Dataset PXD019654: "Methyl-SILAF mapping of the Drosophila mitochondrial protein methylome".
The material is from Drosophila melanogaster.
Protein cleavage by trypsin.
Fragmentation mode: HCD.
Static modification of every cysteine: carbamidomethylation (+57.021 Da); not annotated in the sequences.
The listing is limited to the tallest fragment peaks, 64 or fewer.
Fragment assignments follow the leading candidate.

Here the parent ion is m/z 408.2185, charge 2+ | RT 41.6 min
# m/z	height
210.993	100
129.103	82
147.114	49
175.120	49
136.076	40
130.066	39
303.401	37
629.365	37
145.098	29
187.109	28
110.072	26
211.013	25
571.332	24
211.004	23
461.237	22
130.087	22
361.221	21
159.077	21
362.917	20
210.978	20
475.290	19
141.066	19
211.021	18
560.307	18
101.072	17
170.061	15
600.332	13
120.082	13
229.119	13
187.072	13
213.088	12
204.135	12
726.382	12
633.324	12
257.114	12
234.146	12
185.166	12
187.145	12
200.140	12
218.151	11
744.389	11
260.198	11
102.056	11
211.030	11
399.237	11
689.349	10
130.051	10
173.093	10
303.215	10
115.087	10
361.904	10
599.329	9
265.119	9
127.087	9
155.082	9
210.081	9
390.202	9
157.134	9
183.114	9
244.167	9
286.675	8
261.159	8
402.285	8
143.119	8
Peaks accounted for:
101.072	immonium Q
129.103	y1-H2O
130.087	y1-NH3
147.114	y1
159.077	a2
187.072	b2
260.198	y2
286.675	y5^2
475.290	y4
629.365	y6
726.382	y7-H2O
744.389	y7
Plausible peptides:
1. ADGPSQIK [secure]
Modifications: none
Formula: C34H58N10O13
Precursor error: +4.9 ppm
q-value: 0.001